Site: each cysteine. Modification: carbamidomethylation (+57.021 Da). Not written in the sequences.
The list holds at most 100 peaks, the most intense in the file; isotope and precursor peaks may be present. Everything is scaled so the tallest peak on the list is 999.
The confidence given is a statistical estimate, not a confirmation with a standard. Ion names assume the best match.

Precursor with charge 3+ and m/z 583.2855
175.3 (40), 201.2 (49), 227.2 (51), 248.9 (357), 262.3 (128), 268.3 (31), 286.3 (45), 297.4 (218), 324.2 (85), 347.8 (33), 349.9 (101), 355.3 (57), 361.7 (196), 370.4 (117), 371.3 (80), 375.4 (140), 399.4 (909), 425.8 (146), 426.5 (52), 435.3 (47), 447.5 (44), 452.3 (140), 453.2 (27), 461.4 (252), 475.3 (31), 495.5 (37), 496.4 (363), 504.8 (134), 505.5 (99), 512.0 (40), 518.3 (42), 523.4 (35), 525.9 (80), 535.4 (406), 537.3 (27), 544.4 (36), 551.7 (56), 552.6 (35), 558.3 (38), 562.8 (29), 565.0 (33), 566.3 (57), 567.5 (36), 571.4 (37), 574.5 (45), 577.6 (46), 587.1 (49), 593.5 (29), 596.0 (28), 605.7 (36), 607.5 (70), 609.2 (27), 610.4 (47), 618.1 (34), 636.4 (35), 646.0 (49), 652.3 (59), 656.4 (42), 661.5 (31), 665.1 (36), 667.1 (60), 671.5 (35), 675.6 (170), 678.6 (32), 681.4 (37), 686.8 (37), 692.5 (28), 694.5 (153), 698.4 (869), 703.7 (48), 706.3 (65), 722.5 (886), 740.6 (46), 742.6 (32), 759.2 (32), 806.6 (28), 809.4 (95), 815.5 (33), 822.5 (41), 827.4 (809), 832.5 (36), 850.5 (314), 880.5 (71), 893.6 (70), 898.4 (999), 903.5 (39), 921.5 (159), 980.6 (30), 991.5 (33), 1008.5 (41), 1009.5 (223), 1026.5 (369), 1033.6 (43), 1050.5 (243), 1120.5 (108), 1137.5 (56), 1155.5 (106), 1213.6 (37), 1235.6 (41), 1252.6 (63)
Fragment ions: 898.4: y7, 399.4: b3, 722.5: b6, 698.4: y5, 827.4: y6, 535.4: y4, 1026.5: y8, 496.4: b4, 248.9: b4++, 850.5: b7, 461.4: b8++, 1050.5: b9, 297.4: b5++, 361.7: b6++, 675.6: y11++, 921.5: b8, 694.5: a6, 425.8: b7++, 375.4: y3, 452.3: b8-H2O++, 504.8: y8-H2O++, 262.3: y2, 1155.5: y9, 349.9: y5++, 809.4: y6-H2O, 525.9: b9++, 607.5: b10++, 1252.6: y10, 286.3: b2, 175.3: y1, 681.4: y5-NH3, 1213.6: b10, 832.5: b7-H2O, 593.5: b5
Candidate sequences:
  RELPPEQAEYCISR 99%
Modified residues: only the fixed ones; Calculated mass: 1746.8359 Da; Error: -0.7 ppm; Organism: Pogona vitticeps; Precursor neutral mass: 1746.835 Da; Stretches of unproven order: R1-E2

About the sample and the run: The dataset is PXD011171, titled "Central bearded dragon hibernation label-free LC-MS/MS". Sample origin: Pogona vitticeps. Enzyme used for proteolysis: trypsin. Spectra were acquired on Orbitrap Fusion Lumos. Fragment m/z values are accurate only to about 0.5.